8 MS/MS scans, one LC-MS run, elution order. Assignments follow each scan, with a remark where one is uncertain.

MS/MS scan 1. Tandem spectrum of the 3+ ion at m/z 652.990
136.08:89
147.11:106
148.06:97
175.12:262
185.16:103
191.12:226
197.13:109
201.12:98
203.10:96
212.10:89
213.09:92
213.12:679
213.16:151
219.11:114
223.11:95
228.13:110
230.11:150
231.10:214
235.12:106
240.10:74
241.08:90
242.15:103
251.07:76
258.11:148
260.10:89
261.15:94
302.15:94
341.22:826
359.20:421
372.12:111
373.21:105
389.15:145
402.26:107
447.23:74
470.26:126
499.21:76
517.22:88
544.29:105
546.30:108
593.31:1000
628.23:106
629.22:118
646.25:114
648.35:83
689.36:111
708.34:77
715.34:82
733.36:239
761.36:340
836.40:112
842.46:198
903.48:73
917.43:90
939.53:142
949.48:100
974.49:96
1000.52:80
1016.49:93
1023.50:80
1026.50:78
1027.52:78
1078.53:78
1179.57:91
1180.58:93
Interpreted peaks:
ion	m/z
y1	175.12
y3	359.20
y5	593.31
y6	708.34
y7	836.40
y8	949.48
y9	1078.53
y10	1179.57
b2	219.11
b3-H2O	302.15
a2	191.12
ID: AFTEVTQTELQDPHPSR via the M+1 peak
Confidence: very likely
Calculated mass: 1954.9385 Da; Matched intensity: 26%; Bond coverage: 9 of 16

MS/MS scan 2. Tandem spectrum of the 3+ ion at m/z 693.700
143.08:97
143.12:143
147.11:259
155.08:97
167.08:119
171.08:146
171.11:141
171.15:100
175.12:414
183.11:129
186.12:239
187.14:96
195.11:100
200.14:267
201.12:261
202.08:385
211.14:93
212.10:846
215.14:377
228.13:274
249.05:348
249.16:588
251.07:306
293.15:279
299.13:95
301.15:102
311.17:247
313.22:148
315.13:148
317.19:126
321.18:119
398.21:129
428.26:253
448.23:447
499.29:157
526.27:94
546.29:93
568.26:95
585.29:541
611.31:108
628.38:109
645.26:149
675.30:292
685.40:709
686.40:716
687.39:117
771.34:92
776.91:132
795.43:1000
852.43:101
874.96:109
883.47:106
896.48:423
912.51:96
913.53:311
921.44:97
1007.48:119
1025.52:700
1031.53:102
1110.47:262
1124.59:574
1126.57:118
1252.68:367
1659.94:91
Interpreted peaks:
ion	m/z
y1	175.12
y3	317.19
y4	448.23
y5	585.29
y5++	293.15
y7	795.43
y8	896.48
y9	1025.52
y10	1124.59
y11	1252.68
y14++	776.91
y16++	883.47
y5-NH3	568.26
y16-NH3++	874.96
int SPN	299.13
int NVS	301.15
int PNV	311.17
int PNVSNV	611.31
ID: GASPNVSNVKVETPLHMAAR via the M+1 peak
Confidence: very likely
Calculated mass: 2077.0739 Da; Matched intensity: 37%; Bond coverage: 11 of 19

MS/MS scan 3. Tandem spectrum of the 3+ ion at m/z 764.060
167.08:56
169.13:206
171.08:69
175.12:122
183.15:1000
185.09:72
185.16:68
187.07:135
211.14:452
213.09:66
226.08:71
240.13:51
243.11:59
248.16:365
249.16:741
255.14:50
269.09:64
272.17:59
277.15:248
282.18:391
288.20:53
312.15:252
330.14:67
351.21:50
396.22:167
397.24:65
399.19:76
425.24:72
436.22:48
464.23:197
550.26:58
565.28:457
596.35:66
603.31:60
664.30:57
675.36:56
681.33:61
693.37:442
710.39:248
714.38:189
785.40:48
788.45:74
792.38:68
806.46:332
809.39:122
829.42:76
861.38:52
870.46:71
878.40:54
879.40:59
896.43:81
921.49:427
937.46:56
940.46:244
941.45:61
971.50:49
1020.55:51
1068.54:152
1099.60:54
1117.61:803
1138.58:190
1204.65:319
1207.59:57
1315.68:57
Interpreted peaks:
ion	m/z
y2	248.16
y4	464.23
y5	565.28
y6	693.37
y7	806.46
y8	921.49
y9	1020.55
y10	1117.61
y11	1204.65
b2	277.15
y6-H2O	675.36
y7-H2O	788.45
y10-H2O	1099.60
b9-NH3	940.46
a2	249.16
int SP-H2O	167.08
int PI-CO	183.15
int SP	185.09
int PI	211.14
int NQ	243.11
int PIA	282.18
int PVD	312.15
int NQS	330.14
int PIAN	396.22
int SPVD	399.19
int PVDI	425.24
ID: LYPIANGNNQSPVDIKTSETK via the M+1 peak
Confidence: likely
Alternative assignments: LYPIAN[Deamidated]GNNQSPVDIKTSETK, long shot

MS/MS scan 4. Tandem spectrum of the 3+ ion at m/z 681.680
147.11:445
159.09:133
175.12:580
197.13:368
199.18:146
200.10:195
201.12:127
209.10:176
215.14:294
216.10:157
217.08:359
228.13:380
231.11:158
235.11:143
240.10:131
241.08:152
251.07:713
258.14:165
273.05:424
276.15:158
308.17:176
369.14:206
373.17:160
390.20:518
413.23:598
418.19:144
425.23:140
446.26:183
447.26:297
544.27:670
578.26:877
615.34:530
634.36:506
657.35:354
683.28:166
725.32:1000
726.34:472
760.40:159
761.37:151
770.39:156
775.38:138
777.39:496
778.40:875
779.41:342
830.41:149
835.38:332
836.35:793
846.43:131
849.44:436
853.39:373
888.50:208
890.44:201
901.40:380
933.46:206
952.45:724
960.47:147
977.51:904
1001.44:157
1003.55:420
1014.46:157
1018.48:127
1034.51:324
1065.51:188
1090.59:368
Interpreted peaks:
ion	m/z
y1	147.11
y2	276.15
y3	390.20
y5	578.26
y6	725.32
y7	853.39
y8	952.45
y9	1065.51
b6	615.34
b6++	308.17
b7	778.40
b8	849.44
b8++	425.23
b9	977.51
b10	1090.59
y2-H2O	258.14
y3-NH3	373.17
y7-H2O	835.38
y7-NH3	836.35
y7-H2O++	418.19
b7-H2O	760.40
b7-NH3	761.37
b9-NH3	960.47
int AQ	200.10
int VT	201.12
int QS	216.10
int VQ	228.13
int AY	235.11
ID: KVTQSAYAQIVQFGMNEK via the M+1 peak
Confidence: very likely
Calculated mass: 2041.0303 Da; Matched intensity: 50%; Bond coverage: 11 of 17

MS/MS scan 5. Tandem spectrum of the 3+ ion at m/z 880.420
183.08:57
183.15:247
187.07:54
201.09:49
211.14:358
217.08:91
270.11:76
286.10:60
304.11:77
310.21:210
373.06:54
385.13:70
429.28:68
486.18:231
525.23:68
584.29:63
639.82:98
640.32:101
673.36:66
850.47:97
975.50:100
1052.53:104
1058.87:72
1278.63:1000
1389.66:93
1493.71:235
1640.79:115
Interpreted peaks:
ion	m/z
y7	850.47
y9	1052.53
y11	1278.63
y11++	639.82
y13	1493.71
y14	1640.79
y17++	975.50
b2	201.09
y12-NH3	1389.66
b2-H2O	183.08
b3-H2O	270.11
b4-H2O	385.13
b5-H2O	486.18
int PI-CO	183.15
int GQ[Deamidated]	187.07
int PI	211.14
int DT	217.08
int SDT-H2O	286.10
int SDT	304.11
int PIV	310.21
y11++ isotope	640.32
ID: EASDTGQ[Deamidated]PIVFSQPESDEAKAYLR
Confidence: toss-up
Alternative assignments: EASDTGQPIVFSQPESDEAKAYLR via the M+1 peak, toss-up
A deamidated peptide is hard to tell from a heavier isotope of the unmodified one.

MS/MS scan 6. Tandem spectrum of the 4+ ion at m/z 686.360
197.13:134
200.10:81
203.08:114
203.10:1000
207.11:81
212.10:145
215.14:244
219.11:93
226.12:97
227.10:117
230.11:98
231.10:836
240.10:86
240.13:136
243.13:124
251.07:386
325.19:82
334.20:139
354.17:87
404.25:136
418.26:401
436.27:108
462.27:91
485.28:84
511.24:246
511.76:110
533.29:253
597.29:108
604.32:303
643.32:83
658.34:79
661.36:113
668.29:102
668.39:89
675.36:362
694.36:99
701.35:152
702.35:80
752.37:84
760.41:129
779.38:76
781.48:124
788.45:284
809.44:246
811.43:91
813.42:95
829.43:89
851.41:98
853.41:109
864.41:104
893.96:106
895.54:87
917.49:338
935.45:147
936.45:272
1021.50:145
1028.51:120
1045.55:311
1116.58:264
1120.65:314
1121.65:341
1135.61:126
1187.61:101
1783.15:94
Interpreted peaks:
ion	m/z
y3	404.25
y4	533.29
y5	604.32
y6	675.36
y7	788.45
y8	917.49
y9	1045.55
y10	1116.58
y11	1187.61
y12++	658.34
y15++	829.43
b2	231.10
b14++	813.42
y9-NH3	1028.51
a2	203.10
int LT-H2O	197.13
int QA	200.10
int TQ-H2O	212.10
int LT	215.14
int TQ	230.11
int EL	243.13
ID: TELENKLQQQLTQAAQELAAEKEK via the M+1 peak
Confidence: long shot
Alternative assignments: TELEN[Deamidated]KLQQQLTQAAQELAAEKEK, long shot; TELENKLQQ[Deamidated]QLTQAAQELAAEKEK, long shot; TELENKLQQQ[Deamidated]LTQAAQELAAEKEK, long shot

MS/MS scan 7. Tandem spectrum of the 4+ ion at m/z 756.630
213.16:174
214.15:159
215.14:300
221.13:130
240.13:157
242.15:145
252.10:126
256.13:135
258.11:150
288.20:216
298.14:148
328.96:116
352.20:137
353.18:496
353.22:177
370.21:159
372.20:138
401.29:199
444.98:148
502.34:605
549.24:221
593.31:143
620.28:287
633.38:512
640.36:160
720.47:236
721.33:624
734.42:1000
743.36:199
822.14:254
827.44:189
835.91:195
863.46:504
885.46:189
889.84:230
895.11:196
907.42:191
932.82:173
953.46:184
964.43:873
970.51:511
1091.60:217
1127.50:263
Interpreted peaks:
ion	m/z
y2	288.20
y3	401.29
y4	502.34
y5	633.38
y6	734.42
y7	863.46
b2	242.15
b3	370.21
b3-H2O	352.20
b3-NH3	353.18
a2	214.15
ID: QLQMDEMKQTIAKQEEDLETMTILR via the M+1 peak
Confidence: very likely
Calculated mass: 3021.4821 Da; Matched intensity: 36%; Bond coverage: 8 of 24

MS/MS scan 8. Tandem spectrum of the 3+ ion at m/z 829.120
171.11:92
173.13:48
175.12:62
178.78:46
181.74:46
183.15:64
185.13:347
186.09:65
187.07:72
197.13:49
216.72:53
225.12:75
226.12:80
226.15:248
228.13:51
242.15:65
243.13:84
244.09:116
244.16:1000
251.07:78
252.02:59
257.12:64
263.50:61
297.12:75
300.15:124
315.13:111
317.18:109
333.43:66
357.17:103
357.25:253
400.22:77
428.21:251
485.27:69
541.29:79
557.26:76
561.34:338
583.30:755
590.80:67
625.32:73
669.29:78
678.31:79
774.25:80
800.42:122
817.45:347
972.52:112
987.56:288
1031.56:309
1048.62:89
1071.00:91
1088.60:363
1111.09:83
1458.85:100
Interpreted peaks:
ion	m/z
y2	244.16
y3	357.25
y5	561.34
y7	817.45
y9	987.56
y10	1088.60
y17++	972.52
b2	185.13
b3	300.15
b4	428.21
b5	541.29
y2-H2O	226.15
y7-NH3	800.42
a4	400.22
int GI	171.11
int AD	187.07
int LE-H2O	225.12
int LN	228.13
int QL	242.15
int LE	243.13
int DQ	244.09
int QQ	257.12
int ADQ	315.13
int DQL	357.17
int ELNK	485.27
ID: IADQLEELNKELTGIQQGFLPK via the M+1 peak
Confidence: very likely
Calculated mass: 2483.3272 Da; Matched intensity: 63%; Bond coverage: 10 of 21

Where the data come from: Species of origin: Homo sapiens. Experimental condition: material: colon mucosa biopsy (sigmoid); clinical group: ulcerative colitis (non-inflamed tissue); method: nanoLC C18, Q Exactive Plus, positive DDA, label-free. Proteolysis: trypsin. Fragmentation | HCD.